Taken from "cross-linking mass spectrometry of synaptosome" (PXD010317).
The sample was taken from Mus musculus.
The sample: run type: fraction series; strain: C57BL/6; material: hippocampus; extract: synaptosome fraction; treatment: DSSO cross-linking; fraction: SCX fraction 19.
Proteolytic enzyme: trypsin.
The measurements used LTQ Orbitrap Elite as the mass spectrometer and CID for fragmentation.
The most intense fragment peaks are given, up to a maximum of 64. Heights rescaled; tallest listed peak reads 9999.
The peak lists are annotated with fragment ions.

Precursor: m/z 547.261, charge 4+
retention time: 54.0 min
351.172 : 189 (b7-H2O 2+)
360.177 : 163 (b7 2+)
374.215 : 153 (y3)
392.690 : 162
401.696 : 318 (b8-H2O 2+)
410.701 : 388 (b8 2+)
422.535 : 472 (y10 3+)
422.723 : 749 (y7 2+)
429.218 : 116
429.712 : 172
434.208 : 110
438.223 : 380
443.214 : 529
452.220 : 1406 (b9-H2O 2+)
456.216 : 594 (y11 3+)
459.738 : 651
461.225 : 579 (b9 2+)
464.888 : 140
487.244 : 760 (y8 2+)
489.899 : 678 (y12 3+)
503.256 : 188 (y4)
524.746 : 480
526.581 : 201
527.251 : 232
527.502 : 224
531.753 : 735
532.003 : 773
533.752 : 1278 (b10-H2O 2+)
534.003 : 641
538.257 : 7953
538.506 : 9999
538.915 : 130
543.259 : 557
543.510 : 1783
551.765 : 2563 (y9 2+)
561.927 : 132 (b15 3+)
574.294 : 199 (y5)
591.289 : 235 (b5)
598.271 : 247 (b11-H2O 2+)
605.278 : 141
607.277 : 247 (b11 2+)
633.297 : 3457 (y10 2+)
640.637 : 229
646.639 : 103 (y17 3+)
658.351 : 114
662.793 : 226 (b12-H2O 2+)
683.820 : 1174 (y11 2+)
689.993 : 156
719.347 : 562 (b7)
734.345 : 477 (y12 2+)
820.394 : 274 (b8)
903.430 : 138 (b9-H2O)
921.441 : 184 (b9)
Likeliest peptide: TFRADGATTYEENRAEAQR, probability 99%
Elemental formula: C90H140N30O34
Calculated monoisotopic mass: 2185.0148 Da
Intensity explained: 41%
Cleavages seen: 11 of 18
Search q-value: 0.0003
From protein: Sphingosine kinase 2 (Sphk2, Q9JIA7)
Position in protein: 99-117
Organism: Mus musculus
Observed mass: 2185.015 Da